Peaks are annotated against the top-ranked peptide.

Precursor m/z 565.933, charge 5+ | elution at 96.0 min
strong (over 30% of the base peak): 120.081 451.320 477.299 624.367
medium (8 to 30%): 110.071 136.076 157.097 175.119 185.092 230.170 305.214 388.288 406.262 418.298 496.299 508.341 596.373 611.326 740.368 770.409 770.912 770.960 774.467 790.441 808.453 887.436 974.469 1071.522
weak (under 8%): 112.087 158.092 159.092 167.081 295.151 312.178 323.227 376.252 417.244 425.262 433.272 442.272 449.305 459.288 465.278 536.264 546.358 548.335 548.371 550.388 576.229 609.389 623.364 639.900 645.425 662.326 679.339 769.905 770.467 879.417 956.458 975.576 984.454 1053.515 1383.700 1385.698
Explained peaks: {"451.320": "y1+ +K(tmtpro)", "550.388": "y2+ +V", "376.252": "b1+ +(tmtpro)-A", "679.339": "b4+ +MGD", "879.417": "b6+ +AE", "112.087": "imm. R-NH3", "305.214": "tag ion"}
Candidates:
#1 (tmtpro)-AMGDAEIK(tmtpro)DGERLPLAVK(tmtpro) [very likely]
Mods: a TMTpro tag on the N-terminus, a TMTpro tag on K8 and a TMTpro tag on K18; Calculated monoisotopic mass: 2824.6302 Da; Intensity explained: 10%; Backbone bonds with an ion: 5 of 17; Source protein: Coatomer subunit beta' (COPB2, P35606); Location: 329-346; Organism: Homo sapiens; Measured neutral mass: 2824.629 Da; Order not shown by the fragments: M2-D4, A5-E6, I7-A16
Apparently also in the isolation window: (tmtpro)-LAGVELAETGK(tmtpro), 3+, precursor 566.01. Ions: y2+ 508.341, b3+ 546.358, y3+ 609.389, b4+ 645.425, b5+ 774.467

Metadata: Organism of origin: Homo sapiens. The digest was prepared with trypsin. Peptides were fragmented with HCD and the spectra were recorded on Orbitrap Exploris 480.